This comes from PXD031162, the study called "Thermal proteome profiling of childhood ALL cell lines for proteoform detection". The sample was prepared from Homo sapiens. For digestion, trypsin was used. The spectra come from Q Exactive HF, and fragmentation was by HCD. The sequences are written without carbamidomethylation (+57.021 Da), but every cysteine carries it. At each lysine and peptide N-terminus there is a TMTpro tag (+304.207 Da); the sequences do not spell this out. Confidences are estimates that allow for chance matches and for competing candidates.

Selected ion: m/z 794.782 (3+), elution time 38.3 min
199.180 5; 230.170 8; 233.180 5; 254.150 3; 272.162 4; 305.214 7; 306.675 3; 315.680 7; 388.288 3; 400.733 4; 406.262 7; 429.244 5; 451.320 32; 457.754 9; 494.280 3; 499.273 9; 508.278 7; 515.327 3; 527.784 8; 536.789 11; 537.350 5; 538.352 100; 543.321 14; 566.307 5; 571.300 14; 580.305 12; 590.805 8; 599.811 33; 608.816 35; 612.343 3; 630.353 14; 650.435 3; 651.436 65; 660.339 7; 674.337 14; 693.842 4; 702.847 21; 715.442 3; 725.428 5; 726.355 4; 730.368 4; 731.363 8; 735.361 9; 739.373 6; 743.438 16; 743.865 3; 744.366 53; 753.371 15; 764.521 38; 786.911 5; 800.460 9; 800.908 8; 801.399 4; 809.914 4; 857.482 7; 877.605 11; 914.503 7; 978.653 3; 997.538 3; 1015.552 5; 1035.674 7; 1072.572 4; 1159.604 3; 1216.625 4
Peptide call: THSLGGGTGSGMGTLLISK
Est. probability: 50%
Competing matches: THSLGGGTGSGMGTLLLSK (50%)
These differ only by I and L, which have the same mass.
Precursor neutral mass: 2381.324 Da
Ions assigned (best match): 451.320 y1, 538.352 y2, 651.436 y3, 764.521 y4, 877.605 y5, 978.653 y6, 1035.674 y7, 406.262 b1, 543.321 b2, 272.162 b2²⁺, 630.353 b3, 315.680 b3²⁺, 743.438 b4, 800.460 b5, 400.733 b5²⁺, 857.482 b6, 429.244 b6²⁺, 914.503 b7, 457.754 b7²⁺, 1015.552 b8, 508.278 b8²⁺, 1072.572 b9, 536.789 b9²⁺, 1159.604 b10, 580.305 b10²⁺, 1216.625 b11, 608.816 b11²⁺, 674.337 b12²⁺, 702.847 b13²⁺, 753.371 b14²⁺, 809.914 b15²⁺, 612.343 b3-H2O, 306.675 b3-H2O²⁺, 725.428 b4-H2O, 997.538 b8-H2O, 499.273 b8-H2O²⁺, 527.784 b9-H2O²⁺, 571.300 b10-H2O²⁺, 599.811 b11-H2O²⁺, 693.842 b13-H2O²⁺, 744.366 b14-H2O²⁺, 800.908 b15-H2O²⁺, 515.327 a2, 715.442 a4, 305.214 cleaved tag